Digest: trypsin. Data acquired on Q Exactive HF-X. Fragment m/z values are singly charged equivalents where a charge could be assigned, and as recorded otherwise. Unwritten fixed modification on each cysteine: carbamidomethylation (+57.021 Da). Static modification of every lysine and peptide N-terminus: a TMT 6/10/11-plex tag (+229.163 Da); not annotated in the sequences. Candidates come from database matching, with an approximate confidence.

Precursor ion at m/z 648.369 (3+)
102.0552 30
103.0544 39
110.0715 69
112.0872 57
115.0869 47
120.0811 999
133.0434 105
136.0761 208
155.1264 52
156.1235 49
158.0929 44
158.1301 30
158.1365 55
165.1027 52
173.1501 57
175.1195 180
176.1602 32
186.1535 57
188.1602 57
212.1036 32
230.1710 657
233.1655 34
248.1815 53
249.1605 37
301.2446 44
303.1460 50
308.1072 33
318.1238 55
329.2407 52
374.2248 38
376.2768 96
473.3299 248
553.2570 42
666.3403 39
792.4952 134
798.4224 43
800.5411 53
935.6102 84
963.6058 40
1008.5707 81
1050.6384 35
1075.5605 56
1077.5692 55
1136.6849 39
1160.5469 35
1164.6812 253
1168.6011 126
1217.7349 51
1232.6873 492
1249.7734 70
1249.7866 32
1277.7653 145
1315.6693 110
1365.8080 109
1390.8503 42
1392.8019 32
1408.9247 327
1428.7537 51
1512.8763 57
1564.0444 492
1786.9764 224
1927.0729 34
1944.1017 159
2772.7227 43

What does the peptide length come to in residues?
12 residues.

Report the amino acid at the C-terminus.
R (arginine).

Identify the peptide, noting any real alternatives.
VKNYSNLLAFCR
Confidence: 99%

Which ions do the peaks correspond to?
175.1195 is y1 | 553.2570 is y4 | 666.3403 is y5 | 329.2407 is b1 | 800.5411 is b3 | 963.6058 is b4 | 1050.6384 is b5 | 1164.6812 is b6 | 1277.7653 is b7 | 1390.8503 is b8 | 158.0929 is y1-NH3 | 318.1238 is y2-NH3 | 301.2446 is a1 | 935.6102 is a4 | 1136.6849 is a6 | 1249.7734 is a7 | 112.0872 is immonium R-NH3 | 120.0811 is immonium F | 133.0434 is immonium C(cam) | 136.0761 is immonium Y | 230.1710 is tag ion